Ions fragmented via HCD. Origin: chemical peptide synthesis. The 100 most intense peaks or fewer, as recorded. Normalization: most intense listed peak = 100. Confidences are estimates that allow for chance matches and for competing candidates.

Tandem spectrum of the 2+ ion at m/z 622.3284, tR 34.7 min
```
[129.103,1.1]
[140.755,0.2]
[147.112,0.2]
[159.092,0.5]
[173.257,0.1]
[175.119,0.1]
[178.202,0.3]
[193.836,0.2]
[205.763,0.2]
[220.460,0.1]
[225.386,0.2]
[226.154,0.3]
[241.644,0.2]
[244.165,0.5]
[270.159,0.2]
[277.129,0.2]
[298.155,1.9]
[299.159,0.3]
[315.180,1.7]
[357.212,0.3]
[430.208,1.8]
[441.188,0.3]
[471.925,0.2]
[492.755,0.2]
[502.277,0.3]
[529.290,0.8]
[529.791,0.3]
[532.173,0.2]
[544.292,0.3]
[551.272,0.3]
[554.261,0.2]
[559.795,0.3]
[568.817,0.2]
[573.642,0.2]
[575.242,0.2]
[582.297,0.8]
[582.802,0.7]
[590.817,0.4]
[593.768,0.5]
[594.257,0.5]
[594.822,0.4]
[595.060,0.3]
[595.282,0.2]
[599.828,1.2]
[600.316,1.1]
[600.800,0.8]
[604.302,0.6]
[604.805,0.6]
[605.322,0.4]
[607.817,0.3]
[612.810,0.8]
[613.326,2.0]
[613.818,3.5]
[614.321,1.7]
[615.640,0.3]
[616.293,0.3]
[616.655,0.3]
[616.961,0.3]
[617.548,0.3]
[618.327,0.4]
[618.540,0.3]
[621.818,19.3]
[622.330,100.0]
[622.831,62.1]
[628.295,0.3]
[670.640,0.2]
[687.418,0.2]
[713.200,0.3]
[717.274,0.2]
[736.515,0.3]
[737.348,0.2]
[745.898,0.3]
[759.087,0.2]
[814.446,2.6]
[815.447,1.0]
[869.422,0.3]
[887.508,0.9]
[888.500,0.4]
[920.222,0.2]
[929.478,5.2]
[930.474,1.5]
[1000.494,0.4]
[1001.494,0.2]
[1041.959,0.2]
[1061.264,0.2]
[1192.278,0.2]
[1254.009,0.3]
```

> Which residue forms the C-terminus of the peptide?
Lysine (K).

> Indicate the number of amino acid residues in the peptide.
It has 10 residues.

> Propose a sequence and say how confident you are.
WKDPLTQMPK - 99%

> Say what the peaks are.
622.330,p^2
622.831,p^2 M+1
929.478,y8
613.818,p-NH3^2
814.446,y7
613.326,p-H2O^2
298.155,b2-NH3
430.208,b3
315.180,b2
614.321,p-NH3^2 M+1
930.474,y8 M+1
129.103,y1-H2O
815.447,y7 M+1
529.290,y9^2
604.302,y5
244.165,y2
159.092,immonium W
1000.494,b8
226.154,y2-H2O
529.791,y9^2 M+1
299.159,b2-NH3 M+1
1001.494,b8 M+1
147.112,y1